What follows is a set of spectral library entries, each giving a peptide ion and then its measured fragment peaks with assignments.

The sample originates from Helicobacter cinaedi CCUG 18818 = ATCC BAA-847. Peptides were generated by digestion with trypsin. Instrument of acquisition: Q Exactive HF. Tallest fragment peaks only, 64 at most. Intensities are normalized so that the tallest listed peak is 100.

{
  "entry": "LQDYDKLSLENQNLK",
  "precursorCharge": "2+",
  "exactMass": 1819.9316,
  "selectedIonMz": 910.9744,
  "peakList": [[106.002,7],[110.072,12],[111.403,7],[120.080,6],[128.022,8],[129.102,63,"y1-H2O"],[130.087,21,"y1-NH3"],[131.118,41],[136.076,16,"imm. Y"],[147.113,40,"y1"],[178.064,17],[213.085,12],[221.103,12],[225.123,25,"b2-NH3"],[242.150,57,"b2"],[243.108,14,"int NQ"],[244.093,32,"int QD"],[244.129,15,"int DK"],[249.098,40],[260.196,15,"y2"],[289.375,11],[293.075,10],[304.017,77],[321.070,12],[357.174,70,"b3"],[374.239,25,"y3"],[392.107,14],[394.126,13,"int DYD"],[470.229,11],[485.270,15,"y4-NH3"],[511.202,24],[512.194,28],[522.189,12],[589.284,27],[616.339,35,"y5"],[635.276,31,"b5"],[745.373,38,"y6"],[845.905,18,"y14-NH3++"],[858.454,54,"y7"],[859.439,17],[876.445,28,"b7"],[879.454,18],[902.462,13,"parent-NH3++"],[945.495,100,"y8"],[963.464,15,"b8"],[1031.033,13],[1058.012,20],[1058.588,67,"y9"],[1186.679,38,"y10"],[1205.605,16,"b10"],[1301.704,24,"y11"],[1302.672,16],[1464.757,16,"y12"],[1579.786,28,"y13"],[1580.821,14]]
}
Est. probability: 0.99

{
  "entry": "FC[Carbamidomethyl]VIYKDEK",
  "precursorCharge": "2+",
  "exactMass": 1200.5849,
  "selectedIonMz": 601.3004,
  "peakList": [[110.072,14],[120.081,70,"imm. F"],[120.090,5],[129.102,48,"y1-H2O"],[130.087,14,"y1-NH3"],[133.043,5,"imm. C(cam)"],[136.076,100,"imm. Y"],[143.118,28],[147.113,22,"y1"],[165.102,53],[171.113,8],[175.119,5],[191.118,8],[204.135,7],[207.113,39],[217.097,8],[223.108,5],[226.155,6],[232.112,17,"int C[Carbamidomethyl]V-CO"],[235.107,18],[240.135,6],[244.134,5],[244.165,30],[251.151,7],[258.146,24,"y2-H2O"],[260.107,9,"int C[Carbamidomethyl]V"],[276.156,15,"y2"],[280.112,10,"a2"],[291.080,10],[292.166,14,"int YK"],[304.002,6],[305.182,6],[308.106,53,"b2"],[316.166,17],[357.248,5],[391.181,17,"y3"],[407.177,25,"b3"],[519.274,15,"y4"],[536.240,5],[549.315,6],[582.299,6],[610.294,11],[619.338,6],[649.319,5],[664.335,9,"y5-H2O"],[682.341,33,"y5"],[695.383,6],[716.389,8],[721.440,6],[723.380,15],[780.387,5],[792.473,6],[794.409,7],[795.423,40,"y6"],[803.427,7],[818.390,5],[867.421,10],[879.502,6],[894.492,43,"y7"],[926.438,8,"b7"],[966.525,19],[967.515,8],[1030.491,6],[1054.517,10,"y8"]]
}
Est. probability: 0.99

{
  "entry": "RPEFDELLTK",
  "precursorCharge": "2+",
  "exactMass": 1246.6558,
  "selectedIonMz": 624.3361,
  "peakList": [[120.081,7,"imm. F"],[129.102,44,"y1-H2O"],[130.086,28,"y1-NH3"],[136.076,7],[147.113,44,"y1"],[157.108,7],[175.119,7],[183.113,5],[185.129,4],[200.139,14],[201.123,4],[212.140,4],[215.139,5,"int LT"],[215.558,4],[229.118,14],[230.150,18,"y2-H2O"],[248.160,66,"y2"],[254.162,11,"b2"],[272.172,3],[300.155,19],[304.018,5],[361.244,14,"y3"],[383.203,5,"b3"],[387.672,4,"b6++"],[444.220,3,"b7++"],[474.331,6,"y4"],[551.280,5,"b9++"],[603.370,7,"y5"],[606.318,4],[607.293,4],[615.333,15,"parent-H2O++"],[615.826,10,"parent-NH3++"],[620.315,12],[628.274,5,"b5-NH3"],[645.299,41,"b5"],[709.330,4],[735.340,15],[746.341,7,"a6"],[756.328,4,"b6-H2O"],[757.319,7,"b6-NH3"],[774.342,94,"b6"],[834.414,11],[859.431,22,"a7"],[869.418,6,"b7-H2O"],[870.403,7,"b7-NH3"],[872.400,7],[873.390,4],[886.441,5],[887.426,100,"b7"],[955.496,8],[972.516,52,"a8"],[982.494,4,"b8-H2O"],[983.485,7,"b8-NH3"],[1000.510,61,"b8"],[1018.528,5],[1019.462,10],[1056.537,4],[1057.541,12],[1073.557,12,"y9-H2O"],[1083.552,12,"b9-H2O"],[1084.536,5,"b9-NH3"],[1091.552,6,"y9"],[1101.557,15,"b9"],[1119.572,8]]
}
Est. probability: 0.99

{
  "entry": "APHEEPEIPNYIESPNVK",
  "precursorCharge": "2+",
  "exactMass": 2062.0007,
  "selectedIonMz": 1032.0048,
  "peakList": [[110.072,40,"imm. H"],[129.102,11,"y1-H2O"],[141.102,9,"a2"],[147.112,14,"y1"],[185.164,7],[204.134,6],[212.102,19,"int PN"],[213.160,12],[215.238,9],[235.120,26,"int PH"],[239.113,13,"int HE-CO"],[249.097,16,"int HE-H2O"],[267.109,56,"int HE"],[288.146,32,"b3-H2O"],[304.022,17],[306.156,34,"b3"],[311.170,9,"int PNV"],[340.187,8,"int PEI"],[360.224,7,"y3"],[364.159,12,"int PHE"],[375.164,10,"int PNY"],[378.141,55,"int HEE-H2O"],[396.150,48,"int HEE"],[402.235,13],[430.229,12],[435.199,27,"b4"],[457.278,67,"y4"],[467.189,7],[493.203,19,"int PHEE"],[536.244,9,"a5"],[544.305,34,"y5"],[545.316,7],[564.242,54,"b5"],[617.299,12],[673.357,27,"y6"],[674.093,6],[682.268,7],[704.314,9],[707.338,11],[735.329,24],[736.343,10],[786.425,8,"y7"],[790.338,8,"b7"],[792.163,6],[806.316,7],[832.387,12],[875.430,11,"a8"],[903.426,35,"b8"],[904.418,10],[947.956,41,"y16++"],[949.494,16,"y8"],[969.497,8],[972.435,8],[1014.482,14],[1023.000,17,"parent-H2O++"],[1160.597,100,"y10"],[1174.651,10],[1273.677,10,"y11"],[1351.624,11],[1499.782,79,"y13"],[1610.766,8],[1628.813,27,"y14"],[1629.782,12],[1757.857,16,"y15"]]
}
Est. probability: 0.99

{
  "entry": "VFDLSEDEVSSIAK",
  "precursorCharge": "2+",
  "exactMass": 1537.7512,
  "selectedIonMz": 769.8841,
  "peakList": [[120.081,69,"imm. F"],[129.103,6,"y1-H2O"],[130.087,3,"y1-NH3"],[147.113,6,"y1"],[201.124,21,"y2-NH3"],[217.082,4,"int SE"],[218.150,18,"y2"],[219.149,100,"a2"],[229.118,7,"int DL"],[235.108,5,"int FD-CO"],[245.077,7,"int ED"],[247.144,36,"b2"],[263.103,21,"int FD"],[270.145,4],[298.139,8,"int DLS-H2O"],[304.016,6],[316.152,7,"int DLS"],[331.234,7,"y3"],[332.109,5,"int SED"],[344.144,6,"int DEV"],[359.191,3,"int SSIA"],[362.171,91,"b3"],[374.117,3,"int EDE"],[376.187,5,"int FDL"],[385.173,3],[404.184,3],[418.265,16,"y4"],[427.185,5],[431.186,4],[443.143,4],[445.200,6],[447.260,6],[449.205,3],[455.180,4],[461.152,8,"int SEDE"],[505.298,35,"y5"],[532.229,3],[542.209,8],[560.222,12],[574.238,3],[604.366,15,"y6"],[611.228,3],[629.239,4],[647.252,4],[671.250,3],[689.261,7],[698.260,5],[715.396,3,"y7-H2O"],[716.265,3],[733.408,14,"y7"],[742.320,3],[760.328,3],[788.336,6],[829.365,6],[848.437,26,"y8"],[926.377,3],[959.475,5,"y9-H2O"],[977.479,31,"y9"],[1046.499,4,"y10-H2O"],[1064.512,74,"y10"],[1177.596,24,"y11"],[1274.607,5,"y12-H2O"],[1292.622,45,"y12"],[1439.682,4,"y13"]]
}
Est. probability: 0.99

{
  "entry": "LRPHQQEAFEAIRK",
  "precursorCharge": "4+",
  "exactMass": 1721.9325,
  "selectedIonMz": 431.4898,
  "peakList": [[101.071,8,"imm. Q"],[102.056,24,"imm. E"],[110.072,16,"imm. H"],[120.081,79,"imm. F"],[129.102,100,"y1-H2O"],[130.086,13,"y1-NH3"],[136.076,9],[147.113,19,"y1"],[175.118,11,"b3-H2O++"],[208.953,73],[210.950,29],[223.108,12],[238.658,16],[240.098,10],[240.134,7],[244.170,14,"y4++"],[249.124,9,"int FE-CO"],[253.167,21,"b2-NH3"],[267.116,10],[270.192,18,"b2"],[277.118,12,"int FE"],[288.203,17],[299.687,9,"y5-H2O++"],[303.215,16,"y2"],[303.995,24],[304.039,26],[316.686,12,"b5++"],[320.920,17],[325.199,9],[337.695,7],[341.228,9,"int AIR"],[359.239,18],[361.026,10],[366.713,7],[380.713,25,"b6++"],[381.210,7],[416.297,24,"y3"],[436.725,12,"b7-NH3++"],[445.236,63,"b7++"],[456.231,10],[466.757,9],[467.770,8],[470.274,8,"int EAIR"],[472.244,17,"b8-NH3++"],[480.754,64,"b8++"],[487.334,54,"y4"],[488.345,7],[489.272,10],[504.302,25,"b4"],[523.287,8],[523.788,9],[554.790,6],[596.338,13],[598.369,17,"y5-H2O"],[616.381,36,"y5"],[617.375,10],[632.365,12,"b5"],[674.382,20],[691.324,9],[692.314,7],[834.486,9,"y7"],[934.539,8],[1335.273,6],[1447.188,6]]
}
Est. probability: 0.99